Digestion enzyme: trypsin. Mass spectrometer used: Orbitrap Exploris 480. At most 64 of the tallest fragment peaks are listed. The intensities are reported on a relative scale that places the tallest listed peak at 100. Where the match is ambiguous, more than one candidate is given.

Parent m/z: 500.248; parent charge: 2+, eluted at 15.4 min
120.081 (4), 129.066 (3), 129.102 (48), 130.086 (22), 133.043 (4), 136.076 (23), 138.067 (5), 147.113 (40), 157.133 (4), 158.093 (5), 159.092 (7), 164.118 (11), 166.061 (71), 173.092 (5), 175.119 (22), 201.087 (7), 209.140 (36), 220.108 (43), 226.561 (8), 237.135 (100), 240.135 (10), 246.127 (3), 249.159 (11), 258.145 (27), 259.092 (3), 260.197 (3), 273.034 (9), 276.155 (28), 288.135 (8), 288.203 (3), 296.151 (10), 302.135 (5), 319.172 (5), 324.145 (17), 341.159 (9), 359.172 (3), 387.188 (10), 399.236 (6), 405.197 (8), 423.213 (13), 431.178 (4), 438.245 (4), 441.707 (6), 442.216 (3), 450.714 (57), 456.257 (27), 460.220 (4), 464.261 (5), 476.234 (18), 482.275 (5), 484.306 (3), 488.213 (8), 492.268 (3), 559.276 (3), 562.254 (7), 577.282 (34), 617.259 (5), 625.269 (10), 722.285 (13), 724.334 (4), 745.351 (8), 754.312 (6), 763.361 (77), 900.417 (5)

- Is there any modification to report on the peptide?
  Negative.

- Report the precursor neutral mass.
  Computed: 998.481 Da. Method: (m/z − 1.00728) × 2.

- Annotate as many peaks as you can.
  {"147.113": "y1", "276.155": "y2", "405.197": "y3", "476.234": "y4", "577.282": "y5", "763.361": "y6", "900.417": "y7", "450.714": "y7^2", "237.135": "b2", "423.213": "b3", "724.334": "b6", "129.102": "y1-H2O", "130.086": "y1-NH3", "258.145": "y2-H2O", "387.188": "y3-H2O", "559.276": "y5-H2O", "745.351": "y6-H2O", "441.707": "y7-H2O^2", "209.140": "a2", "173.092": "TA internal", "201.087": "AE internal", "259.092": "EE internal", "288.135": "WT internal", "296.151": "HW-CO internal", "302.135": "TAE internal", "324.145": "HW internal", "341.159": "WTA-H2O internal", "359.172": "WTA internal", "431.178": "TAEE internal", "488.213": "WTAE internal", "159.092": "immonium W"}

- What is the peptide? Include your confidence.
  VHWTAEEK
Match confidence: 0.99
Could also be: none found

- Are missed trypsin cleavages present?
  No missed sites.

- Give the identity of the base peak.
  You are looking at b2 at m/z 237.135, which corresponds to the first 2 residues (VH), charge 1+.

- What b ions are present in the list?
  b2, b3 and b6.

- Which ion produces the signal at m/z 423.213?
  m/z 423.213 represents b3, namely the first 3 residues (VHW), charge 1+.